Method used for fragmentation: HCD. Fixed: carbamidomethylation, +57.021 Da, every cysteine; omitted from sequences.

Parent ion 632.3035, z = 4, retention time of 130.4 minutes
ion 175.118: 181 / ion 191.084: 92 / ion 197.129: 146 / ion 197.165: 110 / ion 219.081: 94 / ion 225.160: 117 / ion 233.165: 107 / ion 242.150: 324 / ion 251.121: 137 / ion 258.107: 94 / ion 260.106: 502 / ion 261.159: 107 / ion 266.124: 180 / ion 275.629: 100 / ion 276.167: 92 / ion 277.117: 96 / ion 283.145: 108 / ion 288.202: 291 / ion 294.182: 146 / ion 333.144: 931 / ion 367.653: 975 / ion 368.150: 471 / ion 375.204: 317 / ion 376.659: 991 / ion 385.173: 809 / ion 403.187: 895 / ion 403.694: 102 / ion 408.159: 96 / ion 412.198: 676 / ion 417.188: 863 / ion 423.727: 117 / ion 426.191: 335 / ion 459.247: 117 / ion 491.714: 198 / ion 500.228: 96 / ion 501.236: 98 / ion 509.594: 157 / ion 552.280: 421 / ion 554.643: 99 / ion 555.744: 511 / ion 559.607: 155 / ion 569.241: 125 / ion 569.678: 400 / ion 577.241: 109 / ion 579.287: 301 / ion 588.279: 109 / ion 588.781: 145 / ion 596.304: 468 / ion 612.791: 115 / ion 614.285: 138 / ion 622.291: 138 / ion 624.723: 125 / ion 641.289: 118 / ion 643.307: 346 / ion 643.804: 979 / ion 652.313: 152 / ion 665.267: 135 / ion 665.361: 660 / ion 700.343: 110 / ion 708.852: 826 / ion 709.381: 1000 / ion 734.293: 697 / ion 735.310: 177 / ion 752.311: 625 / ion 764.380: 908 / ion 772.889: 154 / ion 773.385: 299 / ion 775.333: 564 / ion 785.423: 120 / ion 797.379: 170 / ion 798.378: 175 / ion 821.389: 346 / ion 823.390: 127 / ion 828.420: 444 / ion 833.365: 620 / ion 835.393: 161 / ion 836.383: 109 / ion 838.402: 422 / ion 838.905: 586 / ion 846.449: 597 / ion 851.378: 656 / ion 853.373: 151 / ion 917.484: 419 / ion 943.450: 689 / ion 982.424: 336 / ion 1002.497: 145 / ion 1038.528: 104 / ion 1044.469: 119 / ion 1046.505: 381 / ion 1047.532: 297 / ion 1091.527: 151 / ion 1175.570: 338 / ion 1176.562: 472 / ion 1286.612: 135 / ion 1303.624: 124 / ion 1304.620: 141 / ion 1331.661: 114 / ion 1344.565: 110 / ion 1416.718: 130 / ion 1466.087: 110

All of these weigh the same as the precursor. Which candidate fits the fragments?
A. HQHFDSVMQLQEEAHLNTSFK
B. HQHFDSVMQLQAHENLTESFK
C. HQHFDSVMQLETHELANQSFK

A.

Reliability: 99%
Fragment annotation: internal-QL 242.15, internal-QE 258.11, internal-MQ 260.11, b2 266.12, b4^2 275.63, y2 294.18, b5^2 333.14, b6-H2O^2 367.65, b6-NH3^2 368.15, b6^2 376.66, b3-H2O 385.17, b3 403.19, b7-H2O^2 417.19, y7^2 423.73, b7^2 426.19, y8^2 459.25, b8^2 491.71, b9^2 555.74, y5-NH3 579.29, y10^2 588.28, y10^2 iso1 588.78, y5 596.30, y11-H2O^2 643.31, y11-NH3^2 643.80, y11^2 652.31, b5 665.27, y12-NH3^2 700.34, y12^2 708.85, y6 709.38, b6-H2O 734.29, b6 752.31, y13-NH3^2 764.38, y13^2 772.89, a7 823.39, y7-H2O 828.42, b7-H2O 833.37, y14^2 838.40, y14^2 iso1 838.91, y7 846.45, b7 851.38, y8 917.48, b8 982.42, y10 1175.57, y11-NH3 1286.61, y11 1303.62, y11 iso1 1304.62, y12 1416.72